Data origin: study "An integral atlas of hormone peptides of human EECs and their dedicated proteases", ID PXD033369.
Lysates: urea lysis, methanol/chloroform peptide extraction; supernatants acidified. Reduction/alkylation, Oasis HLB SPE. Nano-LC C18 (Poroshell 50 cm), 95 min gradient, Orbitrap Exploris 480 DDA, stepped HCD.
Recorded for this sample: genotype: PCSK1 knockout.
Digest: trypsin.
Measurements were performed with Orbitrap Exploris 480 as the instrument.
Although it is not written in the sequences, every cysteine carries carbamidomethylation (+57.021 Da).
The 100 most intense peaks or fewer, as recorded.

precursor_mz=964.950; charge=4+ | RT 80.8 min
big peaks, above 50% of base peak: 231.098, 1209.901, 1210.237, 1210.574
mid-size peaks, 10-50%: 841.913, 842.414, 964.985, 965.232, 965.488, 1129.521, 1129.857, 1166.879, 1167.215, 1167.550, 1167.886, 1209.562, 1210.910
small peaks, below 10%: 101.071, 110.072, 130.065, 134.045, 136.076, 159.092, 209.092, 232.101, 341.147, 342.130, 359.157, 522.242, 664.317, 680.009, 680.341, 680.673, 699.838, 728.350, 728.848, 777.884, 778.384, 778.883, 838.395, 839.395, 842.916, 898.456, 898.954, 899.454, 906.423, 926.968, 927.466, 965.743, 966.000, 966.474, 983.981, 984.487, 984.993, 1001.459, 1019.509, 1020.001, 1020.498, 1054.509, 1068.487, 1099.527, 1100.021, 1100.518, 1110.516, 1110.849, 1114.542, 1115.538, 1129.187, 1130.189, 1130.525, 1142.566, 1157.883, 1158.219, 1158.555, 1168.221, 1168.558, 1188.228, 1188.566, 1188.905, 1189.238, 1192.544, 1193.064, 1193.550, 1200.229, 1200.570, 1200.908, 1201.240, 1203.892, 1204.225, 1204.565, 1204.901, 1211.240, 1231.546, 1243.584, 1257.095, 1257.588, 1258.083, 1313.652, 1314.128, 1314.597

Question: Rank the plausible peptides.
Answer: M[+15.9949]RECISIHVGQAGVQIGNACWELYCLEHGIQPD (confidence 0.99)

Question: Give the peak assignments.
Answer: immonium Q = 101.071, immonium H = 110.072, y_1 = 134.045, immonium Y = 136.076, immonium W = 159.092, y_2 = 231.098, y_2 isotope = 232.101, y_3-H2O = 341.147, y_3-NH3 = 342.130, y_3 = 359.157, b_8 2+ = 522.242, b_11 2+ = 664.317, b_19 3+ = 680.009, b_19 3+ isotope = 680.341, b_19 3+ 2nd isotope = 680.673, b_12 2+ = 699.838, b_13 2+ = 728.350, b_13 2+ isotope = 728.848, b_14 2+ = 777.884, b_14 2+ isotope = 778.384, b_14 2+ 2nd isotope = 778.883, b_22 3+ = 838.395, b_15 2+ = 841.913, b_15 2+ isotope = 842.414, b_15 2+ 2nd isotope = 842.916, b_16 2+ = 898.456, b_16 2+ isotope = 898.954, b_16 2+ 2nd isotope = 899.454, b_7 = 906.423, b_17 2+ = 926.968, b_17 2+ isotope = 927.466, b_18 2+ = 983.981, b_18 2+ isotope = 984.487, b_18 2+ 2nd isotope = 984.993, b_19 2+ = 1019.509, y_9 = 1068.487, b_20 2+ = 1099.527, b_20 2+ isotope = 1100.021, b_20 2+ 2nd isotope = 1100.518, b_29 3+ = 1129.187, b_29 3+ isotope = 1129.521, b_29 3+ 2nd isotope = 1129.857, b_29 3+ 3rd isotope = 1130.189, b_9 = 1142.566, b_30 3+ = 1166.879, b_30 3+ isotope = 1167.215, b_30 3+ 2nd isotope = 1167.550, b_30 3+ 3rd isotope = 1167.886, b_21 2+ = 1192.544, b_31 3+ = 1209.562, b_31 3+ isotope = 1209.901, b_31 3+ 2nd isotope = 1210.237, b_31 3+ 3rd isotope = 1210.574, y_10 = 1231.546, b_22 2+ = 1257.095, b_22 2+ isotope = 1257.588, b_22 2+ 2nd isotope = 1258.083

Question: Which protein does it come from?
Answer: Tubulin alpha-1A chain (TUBA1A, Q71U36), residues 1 to 33; it is shared, with other genes numbering 4.